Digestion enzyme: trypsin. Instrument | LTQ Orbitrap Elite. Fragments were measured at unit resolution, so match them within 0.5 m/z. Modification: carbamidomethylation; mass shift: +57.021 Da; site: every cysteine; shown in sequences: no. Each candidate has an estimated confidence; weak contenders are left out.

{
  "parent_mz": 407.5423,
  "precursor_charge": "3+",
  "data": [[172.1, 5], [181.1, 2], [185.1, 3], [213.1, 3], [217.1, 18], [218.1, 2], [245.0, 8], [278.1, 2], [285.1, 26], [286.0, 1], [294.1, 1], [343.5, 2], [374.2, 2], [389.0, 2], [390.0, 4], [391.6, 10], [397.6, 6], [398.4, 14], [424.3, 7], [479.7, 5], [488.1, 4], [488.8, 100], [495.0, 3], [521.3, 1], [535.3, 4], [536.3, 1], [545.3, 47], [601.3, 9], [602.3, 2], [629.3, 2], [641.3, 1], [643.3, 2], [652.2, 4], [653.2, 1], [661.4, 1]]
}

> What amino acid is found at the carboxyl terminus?
It is arginine (R).

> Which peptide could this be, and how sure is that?
MIEYDPER[+6.0201]R[+6.0201], probability 99%

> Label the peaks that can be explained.
ion	m/z
y2^2	172.1
y4^2	285.1
y6^2	424.3
y7^2	488.8
y8^2	545.3
b2	245.0
b5	652.2
y7-18^2	479.7
a2	217.1
b5 M+1	653.2

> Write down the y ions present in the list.
y2, y4, y6, y7 and y8.

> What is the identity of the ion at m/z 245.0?
m/z 245.0 is due to b2, that is, the first 2 residues (MI), charge 1+.

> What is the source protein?
H/ACA ribonucleoprotein complex subunit DKC1 (DKC1, O60832), residues 204 to 212.